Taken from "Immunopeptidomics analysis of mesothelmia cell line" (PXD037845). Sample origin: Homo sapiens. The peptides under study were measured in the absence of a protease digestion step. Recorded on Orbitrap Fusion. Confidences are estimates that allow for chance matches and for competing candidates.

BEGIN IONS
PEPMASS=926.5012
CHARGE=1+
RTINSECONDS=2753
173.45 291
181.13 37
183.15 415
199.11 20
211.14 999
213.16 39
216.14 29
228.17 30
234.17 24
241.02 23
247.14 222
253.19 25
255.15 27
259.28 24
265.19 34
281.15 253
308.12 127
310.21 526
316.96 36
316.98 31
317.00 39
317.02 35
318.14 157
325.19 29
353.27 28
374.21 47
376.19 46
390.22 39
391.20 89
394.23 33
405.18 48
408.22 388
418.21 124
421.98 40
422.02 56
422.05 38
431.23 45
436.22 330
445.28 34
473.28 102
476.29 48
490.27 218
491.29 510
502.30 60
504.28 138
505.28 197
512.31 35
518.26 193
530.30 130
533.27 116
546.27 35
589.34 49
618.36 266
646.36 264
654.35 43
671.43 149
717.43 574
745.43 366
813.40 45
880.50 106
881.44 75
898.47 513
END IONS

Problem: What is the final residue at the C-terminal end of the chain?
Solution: Tyrosine, written Y.

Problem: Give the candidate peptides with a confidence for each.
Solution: KSGYPLVY
Probability: 0.99

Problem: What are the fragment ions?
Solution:
m/z 281.15: y2
m/z 394.23: y3
m/z 491.29: y4
m/z 654.35: y5
m/z 216.14: b2
m/z 436.22: b4
m/z 533.27: b5
m/z 646.36: b6
m/z 745.43: b7
m/z 473.28: y4-H2O
m/z 418.21: b4-H2O
m/z 408.22: a4
m/z 505.28: a5
m/z 618.36: a6
m/z 717.43: a7
m/z 308.12: int. SGY
m/z 310.21: int. PLV
m/z 318.14: int. GYP
m/z 374.21: int. YPL
m/z 405.18: int. SGYP
m/z 431.23: int. GYPL